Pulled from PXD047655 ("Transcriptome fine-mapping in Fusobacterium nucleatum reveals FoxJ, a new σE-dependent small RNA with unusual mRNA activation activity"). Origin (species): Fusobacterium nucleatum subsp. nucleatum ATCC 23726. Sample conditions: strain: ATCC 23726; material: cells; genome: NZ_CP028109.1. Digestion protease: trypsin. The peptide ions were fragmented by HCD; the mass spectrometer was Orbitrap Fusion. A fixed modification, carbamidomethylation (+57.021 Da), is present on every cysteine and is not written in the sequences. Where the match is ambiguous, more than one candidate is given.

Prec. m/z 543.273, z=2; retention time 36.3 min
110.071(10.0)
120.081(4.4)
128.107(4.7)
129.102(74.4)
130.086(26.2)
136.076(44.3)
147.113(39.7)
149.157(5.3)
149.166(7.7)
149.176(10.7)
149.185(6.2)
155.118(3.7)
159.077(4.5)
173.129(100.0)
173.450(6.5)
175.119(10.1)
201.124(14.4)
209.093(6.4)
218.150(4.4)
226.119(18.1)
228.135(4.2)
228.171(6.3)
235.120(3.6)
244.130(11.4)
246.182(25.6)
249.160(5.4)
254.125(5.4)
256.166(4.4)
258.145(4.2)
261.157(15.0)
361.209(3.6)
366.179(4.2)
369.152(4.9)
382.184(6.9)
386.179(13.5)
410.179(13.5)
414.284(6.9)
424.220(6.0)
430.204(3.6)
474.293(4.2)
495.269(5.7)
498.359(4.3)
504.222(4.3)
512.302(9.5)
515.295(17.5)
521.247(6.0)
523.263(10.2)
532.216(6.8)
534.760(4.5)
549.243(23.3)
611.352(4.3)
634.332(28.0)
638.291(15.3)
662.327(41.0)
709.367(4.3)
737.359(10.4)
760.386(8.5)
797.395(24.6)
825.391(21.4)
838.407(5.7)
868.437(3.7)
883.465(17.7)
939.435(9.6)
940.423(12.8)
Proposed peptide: NRDYIYNK
P(correct): 70%
Alternative assignments: NRDYLYNK, 30%
Mass alone cannot separate the I and L versions.
Observed mass: 1084.531 Da
Peak annotations under the best match: 129.102 y1-H2O+, 130.086 y1-NH3+, 136.076 immonium Y, 147.113 y1+, 244.130 y2-NH3+, 254.125 b2-NH3+, 261.157 y2+, 369.152 b3-NH3+, 386.179 b3+, 424.220 y3+, 521.247 a4+, 532.216 b4-NH3+, 534.760 p-NH3++, 549.243 b4+, 634.332 a5+, 662.327 b5+, 797.395 a6+, 825.391 b6+, 939.435 b7+